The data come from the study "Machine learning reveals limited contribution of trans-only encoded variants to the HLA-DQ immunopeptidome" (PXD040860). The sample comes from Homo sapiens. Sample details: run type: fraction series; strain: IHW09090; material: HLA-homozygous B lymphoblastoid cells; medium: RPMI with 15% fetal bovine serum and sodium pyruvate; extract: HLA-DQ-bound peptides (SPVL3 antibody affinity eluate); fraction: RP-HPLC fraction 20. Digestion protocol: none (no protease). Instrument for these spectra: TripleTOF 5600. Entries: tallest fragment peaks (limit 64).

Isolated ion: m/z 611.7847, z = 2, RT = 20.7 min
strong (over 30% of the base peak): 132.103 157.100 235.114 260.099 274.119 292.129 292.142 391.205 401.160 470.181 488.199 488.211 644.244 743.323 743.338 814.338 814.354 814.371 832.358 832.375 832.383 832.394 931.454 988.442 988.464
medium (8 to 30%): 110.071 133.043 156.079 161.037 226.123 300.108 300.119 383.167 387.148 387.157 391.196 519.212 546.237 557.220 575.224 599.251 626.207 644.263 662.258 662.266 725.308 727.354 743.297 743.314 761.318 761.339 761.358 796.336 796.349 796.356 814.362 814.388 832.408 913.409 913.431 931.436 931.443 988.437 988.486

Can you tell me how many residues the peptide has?
Length: 13 residues.

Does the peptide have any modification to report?
No.

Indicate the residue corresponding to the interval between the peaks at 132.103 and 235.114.
Difference 103.011, in line with cysteine (C) (residue mass 103.009).

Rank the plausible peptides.
  SPSDTSSVAVGCL (99%)

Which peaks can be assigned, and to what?
y1 132.103; y2 235.114; y3 292.129; b8-18 743.323; b9 832.375; b9-18 814.354; b11 988.464; b5 488.199; a2 157.100; y4 391.205; b7-18 644.244; b5-18 470.181; b10 931.436; PSD internal 300.119; b7 662.266; b10-18 913.431; b8 761.339; b6-18 557.220; b6 575.224; b4 387.148

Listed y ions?
y1, y2, y3 and y4.